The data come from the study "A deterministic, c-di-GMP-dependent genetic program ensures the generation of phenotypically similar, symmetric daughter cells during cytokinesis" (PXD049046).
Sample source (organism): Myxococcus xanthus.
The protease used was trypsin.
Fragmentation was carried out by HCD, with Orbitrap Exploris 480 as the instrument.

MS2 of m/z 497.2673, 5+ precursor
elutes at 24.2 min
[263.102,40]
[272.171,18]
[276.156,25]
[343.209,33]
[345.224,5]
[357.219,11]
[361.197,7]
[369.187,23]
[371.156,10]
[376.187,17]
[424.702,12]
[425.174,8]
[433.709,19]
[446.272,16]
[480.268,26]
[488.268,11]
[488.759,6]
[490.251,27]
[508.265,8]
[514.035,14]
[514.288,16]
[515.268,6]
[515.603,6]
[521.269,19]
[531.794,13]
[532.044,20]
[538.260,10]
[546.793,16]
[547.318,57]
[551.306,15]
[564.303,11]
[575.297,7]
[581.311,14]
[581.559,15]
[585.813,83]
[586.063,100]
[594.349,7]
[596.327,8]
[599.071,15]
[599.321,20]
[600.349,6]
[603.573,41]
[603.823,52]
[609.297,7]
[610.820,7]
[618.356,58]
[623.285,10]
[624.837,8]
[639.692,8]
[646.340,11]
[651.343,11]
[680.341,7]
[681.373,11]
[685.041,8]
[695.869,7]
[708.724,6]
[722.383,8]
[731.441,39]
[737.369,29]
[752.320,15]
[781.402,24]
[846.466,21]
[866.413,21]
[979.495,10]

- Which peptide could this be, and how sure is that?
  * AASEAHLLKPGTDVLLEGEAHAPR - 99%

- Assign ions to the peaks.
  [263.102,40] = none
[272.171,18] = y2
[276.156,25] = y5 2+
[343.209,33] = y3
[345.224,5] = none
[357.219,11] = none
[361.197,7] = none
[369.187,23] = y7 2+
[371.156,10] = int. PGTD
[376.187,17] = none
[424.702,12] = y8-H2O 2+
[425.174,8] = none
[433.709,19] = y8 2+
[446.272,16] = none
[480.268,26] = y4
[488.268,11] = none
[488.759,6] = none
[490.251,27] = y9 2+
[508.265,8] = none
[514.035,14] = none
[514.288,16] = none
[515.268,6] = none
[515.603,6] = none
[521.269,19] = y15 3+
[531.794,13] = none
[532.044,20] = none
[538.260,10] = none
[546.793,16] = y10 2+
[547.318,57] = none
[551.306,15] = y5
[564.303,11] = none
[575.297,7] = none
[581.311,14] = none
[581.559,15] = none
[585.813,83] = none
[586.063,100] = none
[594.349,7] = none
[596.327,8] = y11 2+
[599.071,15] = none
[599.321,20] = none
[600.349,6] = none
[603.573,41] = none
[603.823,52] = none
[609.297,7] = none
[610.820,7] = none
[618.356,58] = none
[623.285,10] = none
[624.837,8] = none
[639.692,8] = none
[646.340,11] = b13 2+
[651.343,11] = none
[680.341,7] = b7
[681.373,11] = none
[685.041,8] = y19 3+
[695.869,7] = b14 2+
[708.724,6] = y20 3+
[722.383,8] = none
[731.441,39] = none
[737.369,29] = y7
[752.320,15] = none
[781.402,24] = y15 2+
[846.466,21] = none
[866.413,21] = y8
[979.495,10] = y9
Looks chimeric with: FDLATTLGR (2+, m/z 497.27): b2 263.102, y3 345.224, b3 376.187, y4 446.272, y5 547.318, y6 618.356, y7 731.441, y8 846.466